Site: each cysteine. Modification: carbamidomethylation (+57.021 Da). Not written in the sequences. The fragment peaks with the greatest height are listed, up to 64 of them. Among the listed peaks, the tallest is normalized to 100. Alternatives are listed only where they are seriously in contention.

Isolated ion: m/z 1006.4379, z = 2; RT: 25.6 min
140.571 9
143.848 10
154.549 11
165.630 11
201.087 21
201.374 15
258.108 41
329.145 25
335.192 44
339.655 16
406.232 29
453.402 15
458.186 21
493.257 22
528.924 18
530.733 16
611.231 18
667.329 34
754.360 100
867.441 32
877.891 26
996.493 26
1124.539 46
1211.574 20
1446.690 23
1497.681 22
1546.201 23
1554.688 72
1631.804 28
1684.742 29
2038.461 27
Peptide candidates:
#1 GAEAEGGDNSEQLSSSSASTK (0.99)
Molecular formula: C77H126N24O39
Monoisotopic mass: 2010.8614 Da
Matched intensity: 65%
Backbone bonds with an ion: 12 of 20
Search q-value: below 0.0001
From protein: IQ motif and SEC7 domain-containing protein 3 (Iqsec3, Q3TES0)
Protein positions: 589-609
Neutral mass: 2010.861 Da
Order not shown by the fragments: G1-E3, G7-N9, E11-Q12, S19-K21
Explained peaks:
201.087: int. AE
258.108: b_3
329.145: b_4
335.192: y_3
406.232: y_4
458.186: b_5
493.257: y_5
667.329: y_7
754.360: y_8
867.441: y_9
877.891: y_18^2
1124.539: y_11
1211.574: y_12
1497.681: y_15
1554.688: y_16

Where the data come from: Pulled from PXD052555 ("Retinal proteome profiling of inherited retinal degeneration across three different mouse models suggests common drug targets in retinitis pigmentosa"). The sample under study is from Mus musculus. Sample details: material: retina; genotype: Pde6b rd10 homozygous; health: retinitis pigmentosa model; time: postnatal day 38; setting: dark rearing to postnatal day 28, then cyclic light rearing for 9 days; sex: male. Digestion was done with trypsin. Fragment spectra were generated by HCD and measured on Q Exactive.